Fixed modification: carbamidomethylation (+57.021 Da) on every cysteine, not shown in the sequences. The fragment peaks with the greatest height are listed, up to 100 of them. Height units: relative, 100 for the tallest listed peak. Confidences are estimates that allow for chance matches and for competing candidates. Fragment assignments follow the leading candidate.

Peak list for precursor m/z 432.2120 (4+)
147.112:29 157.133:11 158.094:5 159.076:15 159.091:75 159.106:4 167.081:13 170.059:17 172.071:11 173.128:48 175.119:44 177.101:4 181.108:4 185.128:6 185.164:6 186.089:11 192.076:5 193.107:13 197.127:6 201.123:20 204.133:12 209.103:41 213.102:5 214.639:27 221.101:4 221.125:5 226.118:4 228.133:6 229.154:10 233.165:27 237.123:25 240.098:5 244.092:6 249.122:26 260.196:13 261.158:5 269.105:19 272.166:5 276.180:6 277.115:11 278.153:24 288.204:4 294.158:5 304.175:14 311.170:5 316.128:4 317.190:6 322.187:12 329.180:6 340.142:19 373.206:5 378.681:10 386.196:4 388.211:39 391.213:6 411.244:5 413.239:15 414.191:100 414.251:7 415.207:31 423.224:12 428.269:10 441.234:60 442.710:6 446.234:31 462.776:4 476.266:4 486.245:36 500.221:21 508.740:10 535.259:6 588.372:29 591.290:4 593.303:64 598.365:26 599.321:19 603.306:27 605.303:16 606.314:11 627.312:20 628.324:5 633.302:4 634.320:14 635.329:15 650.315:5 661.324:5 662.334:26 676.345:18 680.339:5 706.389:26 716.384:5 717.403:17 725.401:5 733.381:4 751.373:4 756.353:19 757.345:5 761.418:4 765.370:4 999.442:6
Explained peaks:
147.112	y1
278.153	y2
415.207	y3
486.245	y4
304.175	b2
441.234	b3
627.312	b4
756.353	b5
378.681	b5^2+
442.710	b6^2+
999.442	b7
500.221	b7^2+
423.224	b3-18
276.180	a2
413.239	a3
599.321	a4
322.187	internal IAH
340.142	internal AHM
159.091	immonium W
Candidates:
1. RFHWEQDQIAHMK (secure, 99%)
Calculated monoisotopic mass: 1724.8205 Da
Share of listed intensity explained: 28%
Backbone bonds with an ion: 10 of 12
From protein: ATP-binding cassette sub-family F member 2 (ABCF2, Q9UG63)
Neutral mass: 1724.819 Da

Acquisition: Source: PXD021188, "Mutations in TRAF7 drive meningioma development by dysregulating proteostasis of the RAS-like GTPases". Sample species: Homo sapiens. Sample conditions: material: primary meningeal cells; extract: tryptic digest, total proteome. The digesting enzyme was trypsin. Instrument | Q Exactive HF.